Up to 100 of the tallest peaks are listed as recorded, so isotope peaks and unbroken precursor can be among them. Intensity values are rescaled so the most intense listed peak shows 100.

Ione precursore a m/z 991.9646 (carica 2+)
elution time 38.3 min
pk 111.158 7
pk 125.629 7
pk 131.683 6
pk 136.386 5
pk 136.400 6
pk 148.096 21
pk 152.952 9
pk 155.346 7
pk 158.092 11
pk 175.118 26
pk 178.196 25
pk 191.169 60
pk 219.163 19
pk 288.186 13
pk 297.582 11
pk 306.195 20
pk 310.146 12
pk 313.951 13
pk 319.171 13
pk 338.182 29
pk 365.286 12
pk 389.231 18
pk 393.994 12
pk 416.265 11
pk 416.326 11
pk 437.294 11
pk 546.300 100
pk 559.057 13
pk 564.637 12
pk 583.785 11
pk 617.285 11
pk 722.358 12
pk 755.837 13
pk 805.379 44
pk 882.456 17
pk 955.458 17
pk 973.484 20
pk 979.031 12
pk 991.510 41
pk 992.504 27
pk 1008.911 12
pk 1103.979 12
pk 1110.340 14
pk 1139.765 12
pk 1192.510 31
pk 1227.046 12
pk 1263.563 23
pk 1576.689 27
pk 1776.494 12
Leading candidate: [+32.0564]-SVSTPSEAGSQDSGDGAVGSR
Confidence in the match: 0.40
Competing matches: something unlisted, probability 0.60
Annotated peaks: 158.092 y1-NH3 | 175.118 y1 | 191.169 a2 | 219.163 b2 | 288.186 b3-H2O | 306.195 b3 | 319.171 y3 | 389.231 b4-H2O | 546.300 y6 | 805.379 y9 | 1192.510 y13 | 1263.563 y14 | 1576.689 y17

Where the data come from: Organism(s): Mus musculus. Experimental condition: strain: C57BL/6; material: primary cortical neurons (embryonic, 7 days in vitro); medium: neurobasal medium with B27; extract: N-terminal peptide enrichment (TAILS); fraction: fraction 1. Proteolysis: trypsin. The peptide ions were fragmented by HCD; the mass spectrometer was LTQ Orbitrap.